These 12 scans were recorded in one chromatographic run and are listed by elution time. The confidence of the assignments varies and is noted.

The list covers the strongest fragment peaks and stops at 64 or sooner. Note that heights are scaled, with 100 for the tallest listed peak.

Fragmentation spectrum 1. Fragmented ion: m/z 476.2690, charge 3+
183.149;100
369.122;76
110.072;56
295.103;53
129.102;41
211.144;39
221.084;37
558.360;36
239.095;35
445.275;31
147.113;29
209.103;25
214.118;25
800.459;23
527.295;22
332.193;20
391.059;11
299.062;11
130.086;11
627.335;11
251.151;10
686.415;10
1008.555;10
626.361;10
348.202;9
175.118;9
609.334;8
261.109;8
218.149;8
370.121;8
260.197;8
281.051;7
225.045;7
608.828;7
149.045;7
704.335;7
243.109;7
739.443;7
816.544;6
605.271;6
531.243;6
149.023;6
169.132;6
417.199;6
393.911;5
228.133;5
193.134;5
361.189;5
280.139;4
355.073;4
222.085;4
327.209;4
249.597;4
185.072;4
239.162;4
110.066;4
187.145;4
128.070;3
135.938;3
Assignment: PLHAAHNQLLNAK - firm
Modifications: none; Calculated monoisotopic mass: 1425.7841 Da; Residues the ladder does not order: P1-L2, A5-H6
Assigned peaks:
- a2, 183.149
- immonium H, 110.072
- y1-H2O, 129.102
- b2, 211.144
- y5, 558.360
- y4, 445.275
- y1, 147.113
- HA internal, 209.103
- y7, 800.459
- y3, 332.193
- y1-NH3, 130.086
- b6, 627.335
- LH internal, 251.151
- y6, 686.415
- y9, 1008.555
- b3, 348.202
- y11 2+ isotope, 609.334
- y2, 218.149
- y11 2+, 608.828
- NQ internal, 243.109
- HAAH internal, 417.199
- LN internal, 228.133
- b2-H2O, 193.134
- HAA internal, 280.139

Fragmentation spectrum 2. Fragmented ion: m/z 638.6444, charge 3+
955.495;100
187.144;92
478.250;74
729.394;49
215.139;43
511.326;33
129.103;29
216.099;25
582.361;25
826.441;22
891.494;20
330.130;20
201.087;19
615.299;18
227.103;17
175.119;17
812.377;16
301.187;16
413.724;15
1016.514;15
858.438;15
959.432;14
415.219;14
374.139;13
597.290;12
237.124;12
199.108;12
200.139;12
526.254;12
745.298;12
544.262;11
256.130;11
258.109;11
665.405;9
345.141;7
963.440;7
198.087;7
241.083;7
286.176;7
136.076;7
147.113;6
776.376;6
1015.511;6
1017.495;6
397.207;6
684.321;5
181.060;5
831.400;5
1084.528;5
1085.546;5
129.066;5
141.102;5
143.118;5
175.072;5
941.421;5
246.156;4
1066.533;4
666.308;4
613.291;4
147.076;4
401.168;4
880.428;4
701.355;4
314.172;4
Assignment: TLAEEASQEPEM[Oxidation]APLGPK - firm
Modifications: oxidation on M12; Calculated monoisotopic mass: 1912.9088 Da; Residues the ladder does not order: T1-L2, S7-Q8, P14-L15, G16-P17
Assigned peaks:
- y9, 955.495
- a2, 187.144
- y9 2+, 478.250
- y7, 729.394
- b2, 215.139
- y5, 511.326
- y1-H2O, 129.103
- SQ internal, 216.099
- y6, 582.361
- y9-CH4SO, 891.494
- AEE internal, 330.130
- AE internal, 201.087
- b6, 615.299
- EP internal, 227.103
- b8-H2O, 812.377
- y3, 301.187
- y8, 858.438
- b9, 959.432
- b4, 415.219
- PEM[Oxidation] internal, 374.139
- b6-H2O, 597.290
- EP-CO internal, 199.108
- b5-H2O, 526.254
- b5, 544.262
- QE internal, 258.109
- SQE internal, 345.141
- SQ-H2O internal, 198.087
- b3, 286.176
- y1, 147.113
- b4-H2O, 397.207
- b7-H2O, 684.321
- y10, 1084.528
- b9-H2O, 941.421
- y10-H2O, 1066.533
- AEEA internal, 401.168
- LAE internal, 314.172

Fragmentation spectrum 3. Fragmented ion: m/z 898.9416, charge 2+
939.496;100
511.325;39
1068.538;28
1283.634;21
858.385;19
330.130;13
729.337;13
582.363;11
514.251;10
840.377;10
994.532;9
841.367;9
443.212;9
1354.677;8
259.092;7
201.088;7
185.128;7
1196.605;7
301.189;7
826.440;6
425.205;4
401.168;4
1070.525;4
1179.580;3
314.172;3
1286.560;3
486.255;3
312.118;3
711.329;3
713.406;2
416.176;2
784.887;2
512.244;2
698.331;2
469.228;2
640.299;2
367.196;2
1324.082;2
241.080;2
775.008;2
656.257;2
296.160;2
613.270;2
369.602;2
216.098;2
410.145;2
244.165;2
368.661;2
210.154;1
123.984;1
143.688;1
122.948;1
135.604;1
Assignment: LAEEASQEPEMAPLGPK - firm
Modifications: none; Calculated monoisotopic mass: 1795.8662 Da; Residues the ladder does not order: L1-A2, P9-E10, P13-L14, P16-K17
Assigned peaks:
- y9, 939.496
- y5, 511.325
- y10, 1068.538
- y12, 1283.634
- b8, 858.385
- AEE internal, 330.130
- b7, 729.337
- y6, 582.363
- b5, 514.251
- b8-H2O, 840.377
- b8-NH3, 841.367
- b4, 443.212
- y13, 1354.677
- EE internal, 259.092
- AE internal, 201.088
- b2, 185.128
- y11, 1196.605
- y3, 301.189
- b4-H2O, 425.205
- AEEA internal, 401.168
- y11-NH3, 1179.580
- b3, 314.172
- b12, 1286.560
- a5, 486.255
- AEE-H2O internal, 312.118
- b7-H2O, 711.329
- y7, 713.406
- EASQ internal, 416.176
- EE-H2O internal, 241.080
- b3-H2O, 296.160
- SQ internal, 216.098
- y2, 244.165

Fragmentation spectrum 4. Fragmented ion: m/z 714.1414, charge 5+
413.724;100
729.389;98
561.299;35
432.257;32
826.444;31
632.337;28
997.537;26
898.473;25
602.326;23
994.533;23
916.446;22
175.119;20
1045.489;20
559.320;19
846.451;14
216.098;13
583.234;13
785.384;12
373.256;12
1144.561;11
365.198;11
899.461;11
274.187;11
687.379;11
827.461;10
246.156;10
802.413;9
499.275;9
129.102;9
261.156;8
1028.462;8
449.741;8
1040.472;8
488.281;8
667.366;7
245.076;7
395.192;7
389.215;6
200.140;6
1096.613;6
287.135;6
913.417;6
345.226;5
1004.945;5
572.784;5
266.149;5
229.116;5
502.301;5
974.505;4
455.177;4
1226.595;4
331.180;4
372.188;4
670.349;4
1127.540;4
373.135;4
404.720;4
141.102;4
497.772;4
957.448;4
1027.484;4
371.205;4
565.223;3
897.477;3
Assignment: AAC[Carbamidomethyl]MLRYQ[Deamidated]KC[Carbamidomethyl]LDARSQASTSC[Carbamidomethyl]LPAPPAESVAR - speculative / AAC[Carbamidomethyl]MLRYQKC[Carbamidomethyl]LDARSQ[Deamidated]ASTSC[Carbamidomethyl]LPAPPAESVAR - speculative / AAC[Carbamidomethyl]MLRYQKC[Carbamidomethyl]LDARSQASTSC[Carbamidomethyl]LPAPPAESVAR isolated at M+1 - speculative
Assigned peaks under the best match:
- y8 2+, 413.724
- y7, 729.389
- y5, 561.299
- y4, 432.257
- y8, 826.444
- y6, 632.337
- y10, 994.533
- y1, 175.119
- SQ internal, 216.098
- y7 2+, 365.198
- y2, 246.156
- PPAE internal, 395.192
- SQA internal, 287.135
- y3, 345.226
- PAP internal, 266.149
- LD internal, 229.116
- y8-H2O 2+, 404.720
- y10 2+, 497.772
- y9, 897.477

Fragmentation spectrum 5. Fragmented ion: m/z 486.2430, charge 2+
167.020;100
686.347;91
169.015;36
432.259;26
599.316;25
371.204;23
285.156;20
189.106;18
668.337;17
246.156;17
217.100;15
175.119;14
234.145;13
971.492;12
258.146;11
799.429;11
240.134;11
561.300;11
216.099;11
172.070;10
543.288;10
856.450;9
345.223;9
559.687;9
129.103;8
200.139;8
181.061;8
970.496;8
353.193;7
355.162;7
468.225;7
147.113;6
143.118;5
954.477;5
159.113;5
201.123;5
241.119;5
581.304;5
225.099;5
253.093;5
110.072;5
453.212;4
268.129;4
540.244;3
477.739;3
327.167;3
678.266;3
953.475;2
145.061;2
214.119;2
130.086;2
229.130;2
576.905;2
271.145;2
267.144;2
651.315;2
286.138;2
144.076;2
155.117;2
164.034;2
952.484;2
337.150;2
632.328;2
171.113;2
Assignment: N[Deamidated]GLSLDHSK - firm
Modifications: deamidation on N1; Calculated monoisotopic mass: 970.4720 Da; Residues the ladder does not order: L5-D6
Assigned peaks:
- y6, 686.347
- y5, 599.316
- y3, 371.204
- y6-H2O, 668.337
- y2, 234.145
- a3, 258.146
- y7, 799.429
- y8, 856.450
- y1-H2O, 129.103
- y3-H2O, 353.193
- b4-H2O, 355.162
- y4-H2O, 468.225
- y1, 147.113
- y5-H2O, 581.304
- immonium H, 110.072
- SLDH internal, 453.212
- b3-H2O, 268.129
- a2, 145.061
- y1-NH3, 130.086
- b3, 286.138

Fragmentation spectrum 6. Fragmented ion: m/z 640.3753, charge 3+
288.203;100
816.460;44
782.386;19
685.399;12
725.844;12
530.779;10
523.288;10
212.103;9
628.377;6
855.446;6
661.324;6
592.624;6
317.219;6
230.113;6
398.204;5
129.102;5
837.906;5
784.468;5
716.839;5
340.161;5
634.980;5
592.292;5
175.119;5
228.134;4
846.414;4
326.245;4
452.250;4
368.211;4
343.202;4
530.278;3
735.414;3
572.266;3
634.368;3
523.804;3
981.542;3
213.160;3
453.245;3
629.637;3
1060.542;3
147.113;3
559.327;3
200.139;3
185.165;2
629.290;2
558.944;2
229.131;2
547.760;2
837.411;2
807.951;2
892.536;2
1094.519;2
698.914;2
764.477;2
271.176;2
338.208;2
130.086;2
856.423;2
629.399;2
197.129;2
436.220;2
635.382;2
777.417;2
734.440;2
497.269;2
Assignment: [Gln->pyro-Glu]-QLLNAKLQATAVGPKDLR - firm
Modifications: cyclisation to pyroglutamate on the N-terminus; Calculated monoisotopic mass: 1918.1000 Da; Residues the ladder does not order: Q1-L3, K6-A11, P14-D16
Assigned peaks:
- y2, 288.203
- b16 2+, 816.460
- y6, 685.399
- b5, 523.288
- y5, 628.377
- GPKD internal, 398.204
- y7, 784.468
- y1, 175.119
- LN internal, 228.134
- b4, 452.250
- y6 2+, 343.202
- precursor-H2O 3+, 634.368
- b10-H2O 2+, 523.804
- b11-H2O 2+, 559.327
- AK internal, 200.139
- b16-NH3 2+, 807.951
- y13 2+, 698.914
- y2-NH3, 271.176
- b3, 338.208
- a2, 197.129
- y14 2+, 734.440

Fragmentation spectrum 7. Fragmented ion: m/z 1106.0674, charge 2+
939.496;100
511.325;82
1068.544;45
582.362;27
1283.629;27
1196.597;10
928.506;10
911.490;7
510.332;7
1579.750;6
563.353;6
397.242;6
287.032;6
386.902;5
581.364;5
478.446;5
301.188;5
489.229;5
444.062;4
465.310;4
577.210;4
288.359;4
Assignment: VTLTLAEEASQEPEMAPLGPK - good
Modifications: none; Calculated monoisotopic mass: 2210.1141 Da; Residues the ladder does not order: V1-A9, P13-M15, P17-L18, G19-K21
Assigned peaks:
- y9, 939.496
- y5, 511.325
- y10, 1068.544
- y6, 582.362
- y12, 1283.629
- y11, 1196.597
- b9, 928.506
- b5-H2O, 510.332
- b4-H2O, 397.242
- b6-H2O, 581.364
- y3, 301.188

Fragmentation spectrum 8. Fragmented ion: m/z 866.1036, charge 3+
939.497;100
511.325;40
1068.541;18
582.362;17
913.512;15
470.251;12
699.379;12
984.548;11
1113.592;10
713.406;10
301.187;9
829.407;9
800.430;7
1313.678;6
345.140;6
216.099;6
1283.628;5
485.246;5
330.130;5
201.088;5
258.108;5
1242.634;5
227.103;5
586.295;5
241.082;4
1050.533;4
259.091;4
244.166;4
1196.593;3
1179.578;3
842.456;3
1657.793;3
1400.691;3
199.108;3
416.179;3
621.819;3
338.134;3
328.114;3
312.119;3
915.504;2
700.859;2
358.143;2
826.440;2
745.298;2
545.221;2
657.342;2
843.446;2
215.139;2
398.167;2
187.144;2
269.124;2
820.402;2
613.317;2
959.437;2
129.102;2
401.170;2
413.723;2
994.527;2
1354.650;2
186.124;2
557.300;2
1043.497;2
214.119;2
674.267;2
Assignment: N[Deamidated]RNVTLTLAEEASQEPEMAPLGPK - fair / NRN[Deamidated]VTLTLAEEASQEPEMAPLGPK - speculative
These differ only in where the modification sits.
Assigned peaks under the best match:
- y9, 939.497
- y5, 511.325
- y10, 1068.541
- y6, 582.362
- b8, 913.512
- y9 2+, 470.251
- b6, 699.379
- b9, 984.548
- b10, 1113.592
- y7, 713.406
- y3, 301.187
- b15 2+, 829.407
- b7, 800.430
- b12, 1313.678
- SQE internal, 345.140
- SQ internal, 216.099
- y12, 1283.628
- b4, 485.246
- AEE internal, 330.130
- AE internal, 201.088
- QE internal, 258.108
- b11, 1242.634
- EP internal, 227.103
- b5, 586.295
- EE-H2O internal, 241.082
- y10-H2O, 1050.533
- EE internal, 259.091
- y2, 244.166
- y11, 1196.593
- y11-NH3, 1179.578
- y8, 842.456
- b15, 1657.793
- b13, 1400.691
- EP-CO internal, 199.108
- EASQ internal, 416.179
- b11 2+, 621.819
- AEE-H2O internal, 312.119
- b13 2+, 700.859
- PEM internal, 358.143
- b12 2+, 657.342
- TL internal, 215.139
- TL-CO internal, 187.144
- b15-H2O 2+, 820.402
- y1-H2O, 129.102
- AEEA internal, 401.170
- y13, 1354.650
- NV-CO internal, 186.124
- b10 2+, 557.300
- b19 2+, 1043.497
- NV internal, 214.119

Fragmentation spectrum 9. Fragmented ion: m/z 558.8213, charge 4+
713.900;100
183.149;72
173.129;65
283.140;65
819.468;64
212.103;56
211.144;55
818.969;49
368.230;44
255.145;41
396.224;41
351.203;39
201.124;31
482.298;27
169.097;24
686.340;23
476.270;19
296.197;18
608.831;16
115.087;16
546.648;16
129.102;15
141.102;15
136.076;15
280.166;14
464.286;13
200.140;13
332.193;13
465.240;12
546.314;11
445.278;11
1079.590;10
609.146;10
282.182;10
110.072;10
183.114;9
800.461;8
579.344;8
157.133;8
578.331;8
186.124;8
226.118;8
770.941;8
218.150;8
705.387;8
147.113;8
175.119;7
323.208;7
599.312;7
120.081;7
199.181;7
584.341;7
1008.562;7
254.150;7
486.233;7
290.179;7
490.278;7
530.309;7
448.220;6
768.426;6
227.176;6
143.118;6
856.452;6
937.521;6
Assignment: GGPALSLPLPLHAAHNQLLNAK - firm
Modifications: none; Calculated monoisotopic mass: 2231.2539 Da; Residues the ladder does not order: S6-L7, P8-L9, P10-L11, N16-L18
Assigned peaks:
- y13 2+, 713.900
- b4, 283.140
- y15 2+ isotope, 819.468
- b3, 212.103
- y15 2+, 818.969
- a5, 368.230
- a4, 255.145
- b5, 396.224
- y2-NH3, 201.124
- PALSL internal, 482.298
- y13 3+, 476.270
- y11 2+, 608.831
- y15 3+ isotope, 546.648
- y1-H2O, 129.102
- y2-H2O, 200.140
- y3, 332.193
- y15 3+, 546.314
- y4, 445.278
- y10, 1079.590
- PAL internal, 282.182
- immonium H, 110.072
- y7, 800.461
- b7-H2O, 578.331
- GPA internal, 226.118
- y2, 218.150
- y13-NH3 2+, 705.387
- y1, 147.113
- y9, 1008.562
- PLHAA internal, 490.278
- y20 4+, 530.309
- y8, 937.521

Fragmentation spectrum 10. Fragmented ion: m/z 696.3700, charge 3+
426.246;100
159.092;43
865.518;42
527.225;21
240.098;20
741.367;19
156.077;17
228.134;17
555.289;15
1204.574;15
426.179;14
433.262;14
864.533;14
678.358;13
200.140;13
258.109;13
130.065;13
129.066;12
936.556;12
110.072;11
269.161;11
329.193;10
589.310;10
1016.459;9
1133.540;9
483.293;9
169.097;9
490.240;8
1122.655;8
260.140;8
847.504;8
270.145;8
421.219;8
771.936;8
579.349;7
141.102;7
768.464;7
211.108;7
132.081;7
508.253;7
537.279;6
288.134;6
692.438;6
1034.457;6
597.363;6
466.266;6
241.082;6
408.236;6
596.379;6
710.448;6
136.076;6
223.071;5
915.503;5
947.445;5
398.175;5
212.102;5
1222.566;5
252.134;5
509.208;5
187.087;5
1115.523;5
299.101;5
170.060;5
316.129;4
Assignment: EQWTPSHVSVAPATLTILH - firm
Modifications: none; Calculated monoisotopic mass: 2086.0847 Da; Residues the ladder does not order: E1-Q2, W3-T4, P5-V8, S9-V10, A13-T14, T16-I17
Assigned peaks:
- immonium W, 159.092
- y8, 865.518
- b4-H2O, 527.225
- b2-H2O, 240.098
- y1, 156.077
- b11-H2O, 1204.574
- b3-H2O, 426.179
- y8 2+, 433.262
- b2, 258.109
- y9, 936.556
- immonium H, 110.072
- y2, 269.161
- b10-H2O, 1133.540
- y4, 483.293
- AP internal, 169.097
- y11, 1122.655
- WT-CO internal, 260.140
- y8-H2O, 847.504
- PAT internal, 270.145
- PSHV internal, 421.219
- y15 2+, 771.936
- AP-CO internal, 141.102
- y7, 768.464
- PSHVS internal, 508.253
- WT internal, 288.134
- PATLTI internal, 597.363
- b2-NH3, 241.082
- y5, 596.379
- y17 2+, 915.503
- b8-H2O, 947.445
- PAT-H2O internal, 252.134

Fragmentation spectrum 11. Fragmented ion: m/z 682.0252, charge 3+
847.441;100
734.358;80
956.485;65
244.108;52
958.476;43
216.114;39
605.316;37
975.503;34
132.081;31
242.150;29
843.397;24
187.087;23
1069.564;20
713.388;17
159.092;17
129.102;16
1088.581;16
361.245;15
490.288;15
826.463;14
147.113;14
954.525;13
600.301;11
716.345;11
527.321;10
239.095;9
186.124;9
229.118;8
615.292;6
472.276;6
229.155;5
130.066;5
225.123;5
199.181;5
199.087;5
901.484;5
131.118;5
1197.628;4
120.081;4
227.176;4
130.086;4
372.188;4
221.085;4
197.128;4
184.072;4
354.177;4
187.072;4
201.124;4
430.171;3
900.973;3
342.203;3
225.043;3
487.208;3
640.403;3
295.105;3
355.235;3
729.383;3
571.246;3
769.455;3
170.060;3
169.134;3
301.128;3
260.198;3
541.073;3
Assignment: GWGEGKDLLLQLEDETLK - firm
Modifications: none; Calculated monoisotopic mass: 2043.0524 Da; Residues the ladder does not order: G1-W2, G5-K6, D7-L8
Assigned peaks:
- y7, 847.441
- y6, 734.358
- b9, 956.485
- b2, 244.108
- y8-NH3, 958.476
- a2, 216.114
- y5, 605.316
- y8, 975.503
- LQ internal, 242.150
- b8, 843.397
- b10, 1069.564
- immonium W, 159.092
- y1-H2O, 129.102
- y9, 1088.581
- y3, 361.245
- y4, 490.288
- y1, 147.113
- y6-H2O, 716.345
- GK internal, 186.124
- DL internal, 229.118
- b6, 615.292
- y4-H2O, 472.276
- LL-CO internal, 199.181
- b11, 1197.628
- LL internal, 227.176
- y1-NH3, 130.086
- GEGK internal, 372.188
- GE internal, 187.072
- DL-CO internal, 201.124
- b4, 430.171
- y16 2+, 900.973
- DLL internal, 342.203
- LEDE internal, 487.208
- LLQ internal, 355.235
- b3, 301.128
- y2, 260.198

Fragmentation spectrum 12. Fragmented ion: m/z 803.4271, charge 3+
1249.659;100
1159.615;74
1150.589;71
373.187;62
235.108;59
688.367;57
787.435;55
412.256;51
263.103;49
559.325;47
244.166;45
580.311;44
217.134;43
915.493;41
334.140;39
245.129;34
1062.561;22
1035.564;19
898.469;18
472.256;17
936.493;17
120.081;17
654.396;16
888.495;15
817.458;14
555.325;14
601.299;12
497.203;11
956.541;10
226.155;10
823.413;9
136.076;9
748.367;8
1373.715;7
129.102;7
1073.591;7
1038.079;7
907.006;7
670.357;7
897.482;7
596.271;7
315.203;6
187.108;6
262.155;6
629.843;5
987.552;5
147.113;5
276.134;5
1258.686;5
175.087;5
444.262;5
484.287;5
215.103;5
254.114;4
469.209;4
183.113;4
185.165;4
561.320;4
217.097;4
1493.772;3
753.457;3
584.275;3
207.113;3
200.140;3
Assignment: [Acetyl]-LSLDHSKLVDVPFQVEFPAPK - good
Modifications: acetylation on the N-terminus; Calculated monoisotopic mass: 2407.2787 Da; Residues the ladder does not order: L1-V9
Assigned peaks:
- y10, 1159.615
- PFQ internal, 373.187
- y6, 688.367
- y7, 787.435
- y4, 412.256
- y5, 559.325
- y2, 244.166
- y10 2+, 580.311
- PF-CO internal, 217.134
- y8, 915.493
- PF internal, 245.129
- y9, 1062.561
- y8-NH3, 898.469
- VPFQ internal, 472.256
- immonium F, 120.081
- PFQVE internal, 601.299
- y2-H2O, 226.155
- PFQVEF internal, 748.367
- y12, 1373.715
- y1-H2O, 129.102
- y6-H2O, 670.357
- y8-H2O, 897.482
- y3, 315.203
- VD-CO internal, 187.108
- y11 2+, 629.843
- y1, 147.113
- FQ internal, 276.134
- y11, 1258.686
- VD internal, 215.103

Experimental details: The sample analysed here came from Homo sapiens. Ion dissociation was performed by HCD.